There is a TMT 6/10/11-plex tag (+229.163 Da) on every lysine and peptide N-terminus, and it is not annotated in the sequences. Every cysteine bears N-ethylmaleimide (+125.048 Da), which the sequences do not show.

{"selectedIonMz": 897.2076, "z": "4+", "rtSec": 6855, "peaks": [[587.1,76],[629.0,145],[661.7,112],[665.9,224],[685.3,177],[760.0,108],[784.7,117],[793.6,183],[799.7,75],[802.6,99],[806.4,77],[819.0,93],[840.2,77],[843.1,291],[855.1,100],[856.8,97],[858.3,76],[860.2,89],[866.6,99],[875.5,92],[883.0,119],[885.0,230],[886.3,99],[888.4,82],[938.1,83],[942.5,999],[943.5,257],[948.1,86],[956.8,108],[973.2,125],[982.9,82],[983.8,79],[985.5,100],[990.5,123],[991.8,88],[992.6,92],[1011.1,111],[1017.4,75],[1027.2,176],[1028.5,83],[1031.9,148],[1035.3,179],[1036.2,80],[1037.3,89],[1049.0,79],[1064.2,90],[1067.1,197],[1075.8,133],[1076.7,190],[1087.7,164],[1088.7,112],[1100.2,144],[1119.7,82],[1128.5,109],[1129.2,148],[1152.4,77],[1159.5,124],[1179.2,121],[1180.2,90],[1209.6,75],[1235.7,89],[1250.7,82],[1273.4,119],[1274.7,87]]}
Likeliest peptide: CIVDEAMLTGESVPQMKEPIEDLSPDR
Probability: 0.90
Molecular formula: C148[13C]8H255N35[15N]2O52S3 | Calculated monoisotopic mass: 3584.7818 Da | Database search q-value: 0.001 | Observed mass: 3584.801 Da
Annotation: y14++ = 942.5 | b6 = 985.5 | y17++ = 1100.2 | y19++ = 1179.2 | y20++ = 1235.7 | b18++ = 1273.4

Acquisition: Species: Mus musculus. Proteolytic enzyme: trypsin. The peptide ions were fragmented by CID; the mass spectrometer was LTQ Orbitrap Velos. Low-resolution MS/MS; allow 0.5 m/z on fragment masses.